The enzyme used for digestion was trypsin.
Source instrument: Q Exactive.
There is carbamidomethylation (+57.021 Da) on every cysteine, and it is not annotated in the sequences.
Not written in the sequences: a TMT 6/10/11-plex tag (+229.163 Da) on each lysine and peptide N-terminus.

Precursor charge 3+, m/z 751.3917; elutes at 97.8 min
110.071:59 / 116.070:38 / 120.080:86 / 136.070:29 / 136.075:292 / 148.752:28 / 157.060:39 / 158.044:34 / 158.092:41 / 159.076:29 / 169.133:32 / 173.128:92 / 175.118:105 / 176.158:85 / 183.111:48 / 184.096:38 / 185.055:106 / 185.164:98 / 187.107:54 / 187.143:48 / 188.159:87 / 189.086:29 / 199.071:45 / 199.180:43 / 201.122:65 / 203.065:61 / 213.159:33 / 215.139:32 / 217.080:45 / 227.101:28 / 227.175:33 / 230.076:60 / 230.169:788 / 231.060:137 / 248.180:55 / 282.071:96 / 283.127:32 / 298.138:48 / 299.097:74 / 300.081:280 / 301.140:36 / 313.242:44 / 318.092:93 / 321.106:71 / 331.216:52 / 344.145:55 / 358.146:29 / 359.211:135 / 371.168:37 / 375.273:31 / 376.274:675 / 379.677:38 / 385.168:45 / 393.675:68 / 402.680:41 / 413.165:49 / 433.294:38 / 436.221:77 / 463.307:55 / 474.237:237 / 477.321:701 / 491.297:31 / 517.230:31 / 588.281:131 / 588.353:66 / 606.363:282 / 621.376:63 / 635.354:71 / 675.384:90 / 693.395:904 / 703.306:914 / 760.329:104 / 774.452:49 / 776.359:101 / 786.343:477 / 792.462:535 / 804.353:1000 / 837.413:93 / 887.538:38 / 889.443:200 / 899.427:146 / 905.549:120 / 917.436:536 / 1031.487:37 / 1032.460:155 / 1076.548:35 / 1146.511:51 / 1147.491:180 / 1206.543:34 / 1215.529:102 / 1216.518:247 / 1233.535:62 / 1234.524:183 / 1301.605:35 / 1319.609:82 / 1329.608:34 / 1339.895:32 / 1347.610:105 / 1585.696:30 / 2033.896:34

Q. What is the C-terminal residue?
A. K (lysine).

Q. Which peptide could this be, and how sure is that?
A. EDNDTIN(+0.98)DSLIVSETK
Probability: 0.98

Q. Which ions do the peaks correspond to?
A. b5 = 804.35 | b4 = 703.31 | y4 = 693.40 | tag ion = 230.17 | y2 = 477.32 | y1 = 376.27 | b6 = 917.44 | y5 = 792.46 | b5-H2O = 786.34 | y3 = 606.36 | internal-N(+0.98)DS-H2O = 300.08 | b9-H2O = 1216.52 | b2 = 474.24 | a6 = 889.44 | b9 = 1234.52 | b8 = 1147.49 | b7 = 1032.46 | b6-H2O = 899.43 | internal-N(+0.98)D = 231.06 | b1 = 359.21 | b3 = 588.28 | y6 = 905.55 | internal-DS-H2O = 185.06 | b10 = 1347.61 | a5 = 776.36 | internal-IV-CO = 185.16 | internal-N(+0.98)DS = 318.09 | internal-SL-CO = 173.13 | y4-H2O = 675.38 | a10 = 1319.61 | y3-H2O = 588.35 | internal-SL = 201.12 | internal-DS = 203.07 | internal-DN = 230.08 | internal-IN(+0.98)D = 344.15 | internal-VS = 187.11 | a1 = 331.22 | y5-H2O = 774.45 | internal-TI-CO = 187.14 | internal-SL-H2O = 183.11 | internal-DT-H2O = 199.07 | internal-DT = 217.08 | internal-LI-CO = 199.18 | y6-H2O = 887.54 | internal-LI = 227.18 | internal-IV = 213.16 | internal-TI = 215.14 | internal-DT-CO = 189.09

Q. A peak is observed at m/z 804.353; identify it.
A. The ion b5 accounts for m/z 804.353: the first 5 residues (EDNDT), charge 1+.

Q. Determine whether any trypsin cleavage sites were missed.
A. None were missed.